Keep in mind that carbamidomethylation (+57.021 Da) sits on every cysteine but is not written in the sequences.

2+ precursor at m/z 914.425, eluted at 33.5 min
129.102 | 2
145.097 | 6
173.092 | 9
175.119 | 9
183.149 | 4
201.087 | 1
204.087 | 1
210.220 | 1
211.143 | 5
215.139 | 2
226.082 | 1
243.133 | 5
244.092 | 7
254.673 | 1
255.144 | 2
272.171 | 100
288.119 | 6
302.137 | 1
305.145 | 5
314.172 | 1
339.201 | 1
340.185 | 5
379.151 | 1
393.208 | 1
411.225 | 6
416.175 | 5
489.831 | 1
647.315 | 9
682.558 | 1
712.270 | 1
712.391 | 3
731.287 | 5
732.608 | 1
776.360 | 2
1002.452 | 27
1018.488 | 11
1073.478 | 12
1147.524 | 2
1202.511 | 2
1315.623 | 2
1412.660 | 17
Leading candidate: TADQPLEAPEEPYDPR
How sure: high
Modifications: none | Formula: C79H118N20O30 | Share of listed intensity explained: 88% | Bond coverage: 11 of 15 | Protein's organism: Apis mellifera
Fragment ions: a2 145.10, b2 173.09, y1 175.12, int. PL-CO 183.15, int. EA 201.09, int. PL 211.14, int. LE-CO 215.14, int. LE 243.13, int. DQ 244.09, y2-NH3 255.14, y2 272.17, b3 288.12, int. LEA 314.17, int. QPL 339.20, int. PLE 340.19, int. PLEA 411.23, b4 416.18, y5 647.32, int. PEEPYD 731.29, y6 776.36, y8 1002.45, y9 1073.48, y10 1202.51, y11 1315.62, y12 1412.66

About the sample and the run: Source species: Apis mellifera. Proteins were subjected to digestion with trypsin. What were the spectra measured on? Q Exactive.